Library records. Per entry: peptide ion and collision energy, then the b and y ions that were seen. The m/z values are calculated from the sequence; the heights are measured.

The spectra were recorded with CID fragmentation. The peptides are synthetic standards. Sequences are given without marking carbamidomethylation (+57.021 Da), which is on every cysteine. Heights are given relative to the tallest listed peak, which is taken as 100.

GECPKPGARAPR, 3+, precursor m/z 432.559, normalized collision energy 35
187.07 7 b2
347.10 13 b3
362.71 15 y7(2+)
363.67 1 b7(2+)
426.76 14 y8(2+)
475.29 100 y9(2+)
477.23 3 b9(2+)
555.30 55 y10(2+)
724.42 3 y7

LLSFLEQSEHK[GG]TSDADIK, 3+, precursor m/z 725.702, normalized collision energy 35
227.18 7 b2
260.20 18 y2
314.21 5 b3
375.22 1 y3
446.26 7 y4
461.28 6 b4
496.26 4 y8(2+)
561.29 4 y5
564.79 6 y9(2+)
574.36 5 b5
592.80 3 b10(2+)
629.31 4 y10(2+)
648.32 9 y6
672.82 12 y11(2+)
703.40 9 b6
713.87 13 b11(2+)
736.85 3 y12(2+)
749.37 5 y7
764.39 2 b12(2+)
801.37 40 y13(2+)
807.91 4 b13(2+)
831.46 4 b7
857.92 28 y14(2+)
865.42 11 b14(2+)
900.94 2 b15(2+)
918.49 4 b8
931.45 14 y15(2+)
958.46 63 b16(2+)
974.97 100 y16(2+)
991.51 2 y8
1015.00 4 b17(2+)
1031.51 9 y17(2+)
1047.54 1 b9
1184.59 1 b10

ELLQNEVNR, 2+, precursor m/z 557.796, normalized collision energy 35
175.12 10 y1
243.13 21 b2
289.16 48 y2
356.22 12 b3
380.19 29 y6(2+)
388.23 54 y3
436.73 78 y7(2+)
484.28 8 b4
493.27 4 y8(2+)
517.27 29 y4
598.32 3 b5
631.32 100 y5
727.36 5 b6
759.37 52 y6
826.43 6 b7
872.46 31 y7
940.47 4 b8

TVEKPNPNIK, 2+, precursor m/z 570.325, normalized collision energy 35
201.12 10 b2
260.20 2 y2
330.17 6 b3
405.75 10 y7(2+)
440.73 4 b8(2+)
458.26 2 b4
470.27 23 y8(2+)
471.29 13 y4
497.27 3 b9(2+)
519.80 6 y9(2+)
555.31 3 b5
585.34 2 y5
669.36 5 b6
682.39 100 y6
810.48 17 y7
880.45 8 b8
939.53 30 y8
993.54 10 b9

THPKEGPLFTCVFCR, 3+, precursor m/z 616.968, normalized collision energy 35
239.11 11 b2
421.69 3 y6(2+)
430.73 2 b8(2+)
482.22 5 y3
495.22 2 y7(2+)
504.27 4 b9(2+)
554.79 3 b10(2+)
581.29 5 y4
600.29 1 y9(2+)
634.81 2 b11(2+)
684.34 4 b12(2+)
741.32 6 y5
757.88 2 b13(2+)
805.89 100 y13(2+)
842.36 6 y6
860.46 2 b8
989.43 2 y7
1007.53 2 b9

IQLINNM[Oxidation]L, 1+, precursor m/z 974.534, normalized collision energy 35
279.14 4 y2
355.23 15 b3
393.18 11 y3
468.32 9 b4
507.22 86 y4
582.36 15 b5
620.31 47 y5
696.40 29 b6
733.39 100 y6
843.44 77 b7
861.45 9 y7

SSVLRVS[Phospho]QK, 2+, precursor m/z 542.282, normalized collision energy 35
175.07 9 b2
272.17 2 b5(2+)
274.14 8 b3
275.17 10 y2
387.22 6 b4
405.20 2 b7(2+)
405.72 21 y6(2+)
442.17 46 y3
455.25 30 y7(2+)
469.23 3 b8(2+)
498.77 100 y8(2+)
642.39 57 b6
697.34 11 y5
809.39 4 b7
810.42 15 y6
909.49 8 y7
937.45 7 b8